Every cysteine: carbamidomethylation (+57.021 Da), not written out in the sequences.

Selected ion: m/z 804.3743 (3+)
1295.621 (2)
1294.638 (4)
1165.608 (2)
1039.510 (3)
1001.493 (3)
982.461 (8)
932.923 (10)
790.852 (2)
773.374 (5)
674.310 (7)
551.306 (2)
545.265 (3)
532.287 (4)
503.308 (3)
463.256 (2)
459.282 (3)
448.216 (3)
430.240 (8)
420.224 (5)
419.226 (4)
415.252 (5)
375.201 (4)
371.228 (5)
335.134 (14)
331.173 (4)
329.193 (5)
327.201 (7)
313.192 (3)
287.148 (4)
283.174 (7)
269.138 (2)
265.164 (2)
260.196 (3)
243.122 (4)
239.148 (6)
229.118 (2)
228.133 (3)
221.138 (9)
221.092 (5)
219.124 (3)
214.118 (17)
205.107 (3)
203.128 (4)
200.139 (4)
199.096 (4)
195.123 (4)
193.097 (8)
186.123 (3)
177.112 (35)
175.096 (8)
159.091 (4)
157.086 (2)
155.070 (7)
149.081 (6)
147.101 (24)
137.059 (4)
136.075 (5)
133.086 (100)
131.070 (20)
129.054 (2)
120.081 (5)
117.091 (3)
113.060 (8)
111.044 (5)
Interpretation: GYNIVGNIGDQWADLVEDTPGR plus a sodium ion in place of a proton (+21.982 Da), site not determined
Match probability: 90%
Observed mass: 2410.101 Da
Peak labels: 136.075: immonium Y, 159.091: immonium W, 193.097: a2, 221.092: b2, 329.193: y3, 335.134: b3, 420.224: a4, 430.240: y4, 448.216: b4, 545.265: y5, 674.310: y6, 773.374: y7, 790.852: y14 2+, 932.923: y17 2+, 982.461: y18 2+, 1001.493: y9

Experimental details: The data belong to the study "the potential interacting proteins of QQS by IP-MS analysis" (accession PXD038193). Sample origin: Arabidopsis thaliana. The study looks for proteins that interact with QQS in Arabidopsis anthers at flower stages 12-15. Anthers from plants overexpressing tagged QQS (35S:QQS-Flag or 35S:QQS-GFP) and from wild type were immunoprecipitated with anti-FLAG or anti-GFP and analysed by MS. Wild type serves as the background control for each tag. The sample: material: anthers; time: flower stage 12-15; genotype: QQS overexpression (35S:QQS-GFP); extract: anti-GFP immunoprecipitation. enzyme=trypsin. Measured on LTQ (HCD).